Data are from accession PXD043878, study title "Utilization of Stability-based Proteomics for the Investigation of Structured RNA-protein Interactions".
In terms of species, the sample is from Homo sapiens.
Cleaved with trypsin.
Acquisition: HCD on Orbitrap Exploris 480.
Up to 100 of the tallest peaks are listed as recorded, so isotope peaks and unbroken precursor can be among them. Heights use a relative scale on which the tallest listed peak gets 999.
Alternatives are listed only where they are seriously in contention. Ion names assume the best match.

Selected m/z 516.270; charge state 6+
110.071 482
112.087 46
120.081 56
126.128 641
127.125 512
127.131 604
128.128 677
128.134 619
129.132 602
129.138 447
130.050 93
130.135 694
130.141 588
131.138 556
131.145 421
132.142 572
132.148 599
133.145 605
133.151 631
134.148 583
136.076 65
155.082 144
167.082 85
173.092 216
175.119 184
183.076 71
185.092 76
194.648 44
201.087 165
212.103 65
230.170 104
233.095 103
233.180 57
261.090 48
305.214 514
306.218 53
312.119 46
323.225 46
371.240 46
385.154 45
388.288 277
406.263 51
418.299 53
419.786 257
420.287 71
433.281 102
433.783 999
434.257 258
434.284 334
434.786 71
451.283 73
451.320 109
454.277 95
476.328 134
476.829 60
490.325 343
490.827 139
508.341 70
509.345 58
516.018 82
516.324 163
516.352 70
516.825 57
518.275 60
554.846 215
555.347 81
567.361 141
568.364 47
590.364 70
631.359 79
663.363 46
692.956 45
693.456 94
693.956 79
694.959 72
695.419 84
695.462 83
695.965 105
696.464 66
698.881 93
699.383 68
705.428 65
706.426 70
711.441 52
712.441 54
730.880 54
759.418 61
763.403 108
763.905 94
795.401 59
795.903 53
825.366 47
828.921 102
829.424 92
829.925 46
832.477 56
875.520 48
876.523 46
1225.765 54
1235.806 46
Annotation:
  175.119 y1
  434.257 b1
  433.783 b2^2+
  490.325 b3^2+
  554.846 b4^2+
  590.364 b5^2+
  371.240 y3-64
  518.275 y4-64
  631.359 y5-64
  759.418 y6-64
  406.263 a1
  110.071 Imm-H
  112.087 Imm-R-17
  305.214 intact tag
  126.128 reporter
  127.125 reporter
  127.131 reporter
  128.128 reporter
  128.134 reporter
  129.132 reporter
  129.138 reporter
  130.135 reporter
  130.141 reporter
  131.138 reporter
  131.145 reporter
  132.142 reporter
  132.148 reporter
  133.145 reporter
  133.151 reporter
  134.148 reporter
  306.218 intact tag iso1
  434.284 b2^2+ iso1
  434.786 b2^2+ iso2
  490.827 b3^2+ iso1
  555.347 b4^2+ iso1
Shortlist:
#1 (tmtpro)-EK(tmtpro)LEAEMEAARHEHQLM(ox)LM(ox)R (prob. 75%)
#2 (tmtpro)-EK(tmtpro)LEAEM(ox)EAARHEHQLM(ox)LMR (prob. 10%)
The fragments leave the site open.
Protein: Paraspeckle component 1 (PSPC1, Q8WXF1)
Protein positions: 302-321